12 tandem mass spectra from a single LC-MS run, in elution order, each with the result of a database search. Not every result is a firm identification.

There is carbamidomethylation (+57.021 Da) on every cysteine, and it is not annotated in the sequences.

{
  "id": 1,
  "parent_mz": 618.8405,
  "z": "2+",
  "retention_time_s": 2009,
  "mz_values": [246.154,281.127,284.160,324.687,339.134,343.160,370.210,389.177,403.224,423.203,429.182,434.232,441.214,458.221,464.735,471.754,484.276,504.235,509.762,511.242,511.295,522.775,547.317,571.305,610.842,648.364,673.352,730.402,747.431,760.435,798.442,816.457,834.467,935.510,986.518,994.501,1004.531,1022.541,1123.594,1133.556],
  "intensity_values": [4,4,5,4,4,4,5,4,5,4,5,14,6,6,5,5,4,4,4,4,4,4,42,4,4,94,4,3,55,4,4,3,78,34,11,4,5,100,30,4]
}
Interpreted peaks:
- 246.154: y2
- 434.232: y4
- 547.317: y5
- 648.364: y6
- 324.687: y6(2+)
- 747.431: y7
- 834.467: y8
- 935.510: y9
- 1022.541: y10
- 1123.594: y11
- 730.402: y7-NH3
- 816.457: y8-H2O
- 1004.531: y10-H2O
- 284.160: b3-H2O
- 571.305: b6-H2O
Hits:
1) LTSTSVTLTSAR (0.99)
Formula: C51H93N15O20

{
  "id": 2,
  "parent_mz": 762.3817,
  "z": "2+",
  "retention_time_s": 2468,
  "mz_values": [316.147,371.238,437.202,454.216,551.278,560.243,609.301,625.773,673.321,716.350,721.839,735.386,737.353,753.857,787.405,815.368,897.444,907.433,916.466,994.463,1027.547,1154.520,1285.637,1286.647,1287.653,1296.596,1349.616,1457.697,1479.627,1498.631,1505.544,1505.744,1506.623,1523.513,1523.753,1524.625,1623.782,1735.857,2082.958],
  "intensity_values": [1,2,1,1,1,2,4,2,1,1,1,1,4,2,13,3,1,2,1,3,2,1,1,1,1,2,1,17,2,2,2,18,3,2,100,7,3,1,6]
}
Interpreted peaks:
- 371.238: y3
- 787.405: y7
- 1285.637: y11
- 609.301: b5
- 737.353: b6
- 673.321: y6-NH3
- 897.444: y8-H2O
- 1523.753: parent
- 1286.647: y11 iso1
- 1287.653: y11 iso2
Hits:
1) HTEQLQPFGDVPR (0.90)
Formula: C67H102N20O21

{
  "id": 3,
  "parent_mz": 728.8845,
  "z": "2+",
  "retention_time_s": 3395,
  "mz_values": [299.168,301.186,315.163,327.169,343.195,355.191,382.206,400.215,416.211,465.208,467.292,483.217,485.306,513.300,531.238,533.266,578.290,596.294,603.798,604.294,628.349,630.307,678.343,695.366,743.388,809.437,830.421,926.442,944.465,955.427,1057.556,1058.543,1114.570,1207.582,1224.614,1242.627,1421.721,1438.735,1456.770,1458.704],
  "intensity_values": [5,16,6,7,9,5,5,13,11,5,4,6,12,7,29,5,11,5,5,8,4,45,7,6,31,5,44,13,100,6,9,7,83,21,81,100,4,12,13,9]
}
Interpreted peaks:
- 301.186: y3
- 416.211: y4
- 531.238: y5
- 630.307: y6
- 743.388: y7
- 830.421: y8
- 944.465: y9
- 1057.556: y10
- 1114.570: y11
- 1242.627: y12
- 343.195: b3
- 400.215: b4
- 513.300: b5
- 1224.614: y12-H2O
- 382.206: b4-H2O
- 485.306: a5
- 299.168: int(LQG)
- 315.163: int(INS)
Hits:
1) TLQGINSLVDDGPK (0.99)
Formula: C62H105N17O23

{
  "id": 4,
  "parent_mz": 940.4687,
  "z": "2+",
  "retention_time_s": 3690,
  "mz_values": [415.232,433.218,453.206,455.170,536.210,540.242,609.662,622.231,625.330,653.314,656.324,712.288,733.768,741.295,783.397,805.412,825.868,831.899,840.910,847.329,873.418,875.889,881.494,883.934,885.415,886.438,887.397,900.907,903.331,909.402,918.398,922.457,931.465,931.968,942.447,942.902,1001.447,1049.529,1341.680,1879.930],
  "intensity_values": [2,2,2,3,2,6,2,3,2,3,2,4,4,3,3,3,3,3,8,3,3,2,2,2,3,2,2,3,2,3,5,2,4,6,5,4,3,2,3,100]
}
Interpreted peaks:
- 886.438: y7
- 1001.447: y8
- 453.206: b4
- 540.242: b5
- 653.314: b6
- 625.330: y5-NH3
- 831.899: y14-NH3(2+)
- 931.465: parent-H2O(2+)
- 931.968: parent-NH3(2+)
- 1879.930: parent
Hits:
1) SLDHSIILDEDLEQPR (0.90)
Formula: C80H130N22O30

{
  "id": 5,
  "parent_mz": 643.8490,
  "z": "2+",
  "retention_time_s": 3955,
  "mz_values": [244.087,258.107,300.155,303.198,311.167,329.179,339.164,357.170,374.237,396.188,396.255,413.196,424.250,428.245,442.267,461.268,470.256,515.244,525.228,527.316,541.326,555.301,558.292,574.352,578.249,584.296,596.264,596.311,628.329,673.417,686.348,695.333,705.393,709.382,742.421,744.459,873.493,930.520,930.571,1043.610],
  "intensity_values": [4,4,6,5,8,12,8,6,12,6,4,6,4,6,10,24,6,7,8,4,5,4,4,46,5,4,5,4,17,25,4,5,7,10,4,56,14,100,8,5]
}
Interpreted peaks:
- 303.198: y3
- 374.237: y4
- 461.268: y5
- 574.352: y6
- 673.417: y7
- 744.459: y8
- 873.493: y9
- 930.520: y10
- 1043.610: y11
- 244.087: b3
- 357.170: b4
- 428.245: y9-H2O(2+)
- 339.164: b4-H2O
- 396.188: b5-H2O
- 525.228: b6-H2O
- 596.264: b7-H2O
- 695.333: b8-H2O
- 329.179: a4
- 258.107: int(GEA)
- 300.155: int(LGE)
Hits:
1) EGGLGEAVLSAVGK (0.99)
Formula: C55H95N15O20

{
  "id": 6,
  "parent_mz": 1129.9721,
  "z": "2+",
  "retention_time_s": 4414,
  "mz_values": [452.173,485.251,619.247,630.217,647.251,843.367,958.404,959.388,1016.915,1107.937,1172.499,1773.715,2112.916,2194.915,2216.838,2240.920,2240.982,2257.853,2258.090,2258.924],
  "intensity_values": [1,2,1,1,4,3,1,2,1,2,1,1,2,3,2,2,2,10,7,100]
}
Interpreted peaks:
- 485.251: y3
- 1172.499: y8
- 647.251: b6
- 843.367: b8
- 958.404: b9
- 630.217: b6-NH3
Hits:
1) LNDGSCPVDETEM[Oxidation]FYYFR (0.90)
Formula: C99H139N23O34S2

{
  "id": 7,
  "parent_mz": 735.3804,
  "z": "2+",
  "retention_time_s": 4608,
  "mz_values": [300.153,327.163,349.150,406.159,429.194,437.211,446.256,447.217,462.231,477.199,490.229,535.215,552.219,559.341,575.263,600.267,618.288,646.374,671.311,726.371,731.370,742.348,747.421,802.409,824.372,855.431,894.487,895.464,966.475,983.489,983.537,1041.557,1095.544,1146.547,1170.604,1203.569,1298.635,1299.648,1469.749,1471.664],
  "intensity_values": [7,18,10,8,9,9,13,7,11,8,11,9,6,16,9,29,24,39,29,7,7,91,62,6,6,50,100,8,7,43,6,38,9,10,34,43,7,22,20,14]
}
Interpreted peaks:
- 446.256: y4
- 559.341: y5
- 646.374: y6
- 747.421: y7
- 894.487: y8
- 1041.557: y9
- 1170.604: y10
- 1299.648: y11
- 300.153: b3
- 429.194: b4
- 824.372: b7
- 726.371: parent-H2O(2+)
- 1469.749: parent
- 406.159: int(EEF)
- 477.199: int(AEEF)
Hits:
1) VAEEFFTSLGLEK (0.99)
Formula: C68H104N14O22

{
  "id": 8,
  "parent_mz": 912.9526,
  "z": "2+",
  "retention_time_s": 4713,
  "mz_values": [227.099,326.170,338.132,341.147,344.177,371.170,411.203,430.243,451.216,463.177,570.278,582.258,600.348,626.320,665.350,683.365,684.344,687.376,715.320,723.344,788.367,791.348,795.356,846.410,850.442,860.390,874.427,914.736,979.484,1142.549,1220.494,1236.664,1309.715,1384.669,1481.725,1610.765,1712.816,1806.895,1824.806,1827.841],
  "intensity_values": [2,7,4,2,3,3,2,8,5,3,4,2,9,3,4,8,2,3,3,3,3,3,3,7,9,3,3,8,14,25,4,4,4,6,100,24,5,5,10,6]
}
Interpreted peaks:
- 430.243: y3
- 600.348: y5
- 687.376: y6
- 850.442: y7
- 979.484: y8
- 1142.549: y9
- 1384.669: y11
- 1481.725: y12
- 1610.765: y13
- 344.177: b3
- 570.278: b5
- 683.365: b6
- 846.410: b7
- 326.170: b3-H2O
- 665.350: b6-H2O
- 795.356: int(PELYEY)
Hits:
1) LTEPELYEYSGIWPK (0.99)
Formula: C87H125N17O26

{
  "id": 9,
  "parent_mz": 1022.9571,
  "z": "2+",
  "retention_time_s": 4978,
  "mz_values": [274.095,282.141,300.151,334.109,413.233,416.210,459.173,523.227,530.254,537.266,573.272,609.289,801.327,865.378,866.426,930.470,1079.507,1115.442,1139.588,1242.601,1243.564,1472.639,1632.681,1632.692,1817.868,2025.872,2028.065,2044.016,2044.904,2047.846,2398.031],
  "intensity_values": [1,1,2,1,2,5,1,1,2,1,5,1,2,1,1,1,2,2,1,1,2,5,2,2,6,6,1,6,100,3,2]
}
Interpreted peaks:
- 416.210: y4
- 530.254: y5
- 1115.442: y9
- 1472.639: y12
- 1632.681: y13
- 300.151: b3
- 413.233: b4
- 573.272: b5
- 930.470: b8
- 282.141: b3-H2O
- 2044.904: parent
Hits:
1) TPTICPLFCDFYNPDGK (0.90)
Formula: C92H133N21O28S2

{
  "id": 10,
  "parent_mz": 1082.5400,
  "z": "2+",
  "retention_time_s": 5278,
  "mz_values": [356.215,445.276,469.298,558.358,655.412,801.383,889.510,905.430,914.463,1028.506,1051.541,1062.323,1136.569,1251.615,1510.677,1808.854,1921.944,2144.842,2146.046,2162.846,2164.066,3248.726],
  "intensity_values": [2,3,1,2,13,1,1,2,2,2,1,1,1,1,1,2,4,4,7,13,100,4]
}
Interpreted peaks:
- 445.276: y4
- 558.358: y5
- 655.412: y6
- 889.510: y8
- 1136.569: y10
- 1808.854: y16
- 1921.944: y17
- 356.215: b3
- 469.298: b4
- 801.383: b7
- 914.463: b8
- 1028.506: b9
- 2164.066: parent
Hits:
1) LELLGCDINSCSFPLGLQK (0.99)
Formula: C94H154N24O30S2

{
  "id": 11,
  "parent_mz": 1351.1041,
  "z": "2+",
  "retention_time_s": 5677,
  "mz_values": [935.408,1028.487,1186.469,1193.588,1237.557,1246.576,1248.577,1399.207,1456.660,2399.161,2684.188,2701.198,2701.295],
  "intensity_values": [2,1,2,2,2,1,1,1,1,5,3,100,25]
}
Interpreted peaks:
- 1246.576: b11
- 1028.487: y17-H2O(2+)
- 935.408: b9-NH3
- 2701.198: parent
Hits:
1) QTPADDNPIFFPTDSEYDWLMAK (0.60)
2) something else (0.40)

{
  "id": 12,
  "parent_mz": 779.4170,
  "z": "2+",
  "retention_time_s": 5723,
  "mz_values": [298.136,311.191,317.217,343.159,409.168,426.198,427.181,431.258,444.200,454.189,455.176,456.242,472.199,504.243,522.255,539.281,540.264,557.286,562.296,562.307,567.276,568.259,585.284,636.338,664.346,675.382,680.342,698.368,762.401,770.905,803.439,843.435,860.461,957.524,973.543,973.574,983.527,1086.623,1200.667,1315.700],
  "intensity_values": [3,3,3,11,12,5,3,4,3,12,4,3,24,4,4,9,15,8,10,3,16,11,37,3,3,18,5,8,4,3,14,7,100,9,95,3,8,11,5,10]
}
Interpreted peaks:
- 317.217: y3
- 431.258: y4
- 562.296: y5
- 675.382: y6
- 803.439: y7
- 860.461: y8
- 973.543: y9
- 1086.623: y10
- 1200.667: y11
- 1315.700: y12
- 472.199: b4
- 585.284: b5
- 698.368: b6
- 843.435: y8-NH3
- 454.189: b4-H2O
- 455.176: b4-NH3
- 567.276: b5-H2O
- 568.259: b5-NH3
- 557.286: a5
- 770.905: parent-NH3(2+)
- 343.159: int(IDN)
- 456.242: int(IDNI)
Hits:
1) EIDNIIGQLMNGLK (0.99)
Formula: C67H116N18O22S

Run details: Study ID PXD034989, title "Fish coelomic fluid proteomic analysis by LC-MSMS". The sample was digested using trypsin. Spectra were acquired on timsTOF Pro.